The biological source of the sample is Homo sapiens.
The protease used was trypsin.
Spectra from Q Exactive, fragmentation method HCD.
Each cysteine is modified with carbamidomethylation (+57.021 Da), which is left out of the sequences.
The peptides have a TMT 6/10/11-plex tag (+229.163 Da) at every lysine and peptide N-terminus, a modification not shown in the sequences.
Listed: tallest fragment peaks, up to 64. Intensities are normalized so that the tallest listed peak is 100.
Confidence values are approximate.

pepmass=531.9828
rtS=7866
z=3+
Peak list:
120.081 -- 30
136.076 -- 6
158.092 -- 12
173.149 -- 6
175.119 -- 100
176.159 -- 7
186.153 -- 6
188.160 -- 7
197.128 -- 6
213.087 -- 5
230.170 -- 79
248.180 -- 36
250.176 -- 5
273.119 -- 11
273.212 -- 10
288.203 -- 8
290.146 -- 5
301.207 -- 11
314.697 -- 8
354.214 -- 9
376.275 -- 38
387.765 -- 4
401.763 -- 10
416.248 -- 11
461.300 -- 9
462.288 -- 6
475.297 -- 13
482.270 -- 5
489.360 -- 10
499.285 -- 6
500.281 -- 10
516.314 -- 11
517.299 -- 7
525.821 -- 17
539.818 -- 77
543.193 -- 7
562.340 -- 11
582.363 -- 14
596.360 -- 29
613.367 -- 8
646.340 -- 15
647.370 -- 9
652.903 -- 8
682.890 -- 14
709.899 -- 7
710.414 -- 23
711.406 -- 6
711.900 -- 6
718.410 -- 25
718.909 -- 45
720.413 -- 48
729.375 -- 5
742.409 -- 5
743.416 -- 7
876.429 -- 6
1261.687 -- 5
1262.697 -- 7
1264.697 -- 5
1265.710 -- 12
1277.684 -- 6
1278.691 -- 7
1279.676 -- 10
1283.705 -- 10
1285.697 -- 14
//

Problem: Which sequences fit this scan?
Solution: ASGKFELLDR
Estimated probability: 0.99

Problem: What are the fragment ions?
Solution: 120.081 F immonium; 158.092 y1-NH3; 175.119 y1; 230.170 cleaved tag; 273.119 y2-NH3; 273.212 a1; 290.146 y2; 301.207 b1; 401.763 b4++; 475.297 b5++; 499.285 y4-NH3; 516.314 y4; 539.818 b6++; 596.360 b7++; 647.370 y9++; 652.903 b8++; 710.414 b9++